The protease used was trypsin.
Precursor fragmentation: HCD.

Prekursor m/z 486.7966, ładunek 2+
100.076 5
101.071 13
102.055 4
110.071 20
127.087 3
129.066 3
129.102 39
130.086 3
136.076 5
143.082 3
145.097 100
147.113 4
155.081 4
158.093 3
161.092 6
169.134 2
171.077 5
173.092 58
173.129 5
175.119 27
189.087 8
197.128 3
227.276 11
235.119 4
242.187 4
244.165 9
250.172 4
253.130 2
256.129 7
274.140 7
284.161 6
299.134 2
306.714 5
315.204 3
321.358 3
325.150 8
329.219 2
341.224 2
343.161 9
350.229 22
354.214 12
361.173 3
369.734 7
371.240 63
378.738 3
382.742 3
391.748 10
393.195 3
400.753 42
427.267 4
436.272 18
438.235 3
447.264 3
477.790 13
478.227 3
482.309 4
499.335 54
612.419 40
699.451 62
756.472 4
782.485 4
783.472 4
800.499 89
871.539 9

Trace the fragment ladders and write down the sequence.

The precursor at m/z 486.7966, charge 2+, has a neutral mass of 971.579 Da.

Start at 19.018 (water plus a proton) and follow the y series from the C-terminus:
y1 175.119: +156.101 = R
y3 371.240: +196.121 = possibly P + V
y4 499.335: +128.095 = K
y5 612.419: +113.084 = L/I
y6 699.451: +87.032 = S
y7 800.499: +101.048 = T
y8 871.539: +71.040 = A
Gap from the last y ion to MH+: 101.05 = T

Take a proton (1.007) as the start and read the b series from the N-terminus:
b2 173.092: +172.085 = possibly A + T
b3 274.140: +101.048 = T
b4 361.173: +87.033 = S

Reading, N- to C-terminus: TATSLK{196.121}R (unresolved stretches are given as masses). I and L are not distinguished.

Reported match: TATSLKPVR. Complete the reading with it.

196.121: PV, 196.121 by calculation
Peptide mass: 971.576 Da (calculated).

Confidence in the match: confident, 99%
Fragment assignments:
  175.119 y1 +R
  371.240 y3 +PV
  499.335 y4 +K
  250.172 y4++
  612.419 y5 +L
  306.714 y5++
  699.451 y6 +S
  350.229 y6++
  800.499 y7 +T
  400.753 y7++
  871.539 y8 +A
  436.272 y8++
  173.092 b2 +TA
  274.140 b3 +T
  361.173 b4 +S
  158.093 y1-NH3
  354.214 y3-NH3
  482.309 y4-NH3
  341.224 y6-H2O++
  782.485 y7-H2O
  783.472 y7-NH3
  391.748 y7-H2O++
  427.267 y8-H2O++
  155.081 b2-H2O
  256.129 b3-H2O
  343.161 b4-H2O
  145.097 a2
  477.790 precursor-H2O++
  161.092 internal TS-CO
  169.134 internal PV-CO
  171.077 internal TS-H2O
  189.087 internal TS
  197.128 internal PV
  242.187 internal LK
  329.219 internal SLK